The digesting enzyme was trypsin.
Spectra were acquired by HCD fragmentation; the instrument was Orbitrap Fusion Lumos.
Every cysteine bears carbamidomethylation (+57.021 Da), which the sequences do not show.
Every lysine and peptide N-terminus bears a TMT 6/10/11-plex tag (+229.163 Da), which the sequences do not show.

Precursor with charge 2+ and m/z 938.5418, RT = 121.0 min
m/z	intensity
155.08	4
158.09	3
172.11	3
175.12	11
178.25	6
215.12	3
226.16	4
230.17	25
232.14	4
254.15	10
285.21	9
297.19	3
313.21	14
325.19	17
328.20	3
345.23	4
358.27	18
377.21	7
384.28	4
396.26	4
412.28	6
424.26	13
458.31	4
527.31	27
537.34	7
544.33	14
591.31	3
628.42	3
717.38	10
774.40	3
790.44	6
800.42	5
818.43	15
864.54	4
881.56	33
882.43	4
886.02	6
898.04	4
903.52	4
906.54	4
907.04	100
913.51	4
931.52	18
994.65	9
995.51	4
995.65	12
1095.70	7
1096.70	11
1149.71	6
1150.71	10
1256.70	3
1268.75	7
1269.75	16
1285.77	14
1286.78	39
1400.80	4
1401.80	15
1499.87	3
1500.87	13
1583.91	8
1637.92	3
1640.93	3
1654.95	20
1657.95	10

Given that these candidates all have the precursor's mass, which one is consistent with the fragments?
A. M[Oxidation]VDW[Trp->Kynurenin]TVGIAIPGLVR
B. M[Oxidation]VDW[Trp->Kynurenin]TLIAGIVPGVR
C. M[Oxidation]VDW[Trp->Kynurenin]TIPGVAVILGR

The peptide is M[Oxidation]VDW[Trp->Kynurenin]TIPGVAVILGR (C). Series b and y, matched ions: 9 for A, 11 for B and 15 for C.

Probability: 0.90
Assignments:
158.09  y1-NH3
175.12  y1
215.12  y2-NH3
230.17  cleaved tag
232.14  y2
254.15  int PGV
325.19  int PGVA
328.20  y3-NH3
345.23  y3
377.21  b1
412.28  b2-CH4SO
424.26  int PGVAV
458.31  y4
527.31  b3-CH4SO
537.34  int PGVAVI
591.31  b3
628.42  y6
717.38  b4-CH4SO
818.43  b5-CH4SO
864.54  y9-NH3
881.56  y9
882.43  b5
906.54  prec-CH4SO++
931.52  b6-CH4SO
994.65  y10
995.51  b6
1095.70  y11
1268.75  y12-NH3
1285.77  y12
1400.80  y13
1499.87  y14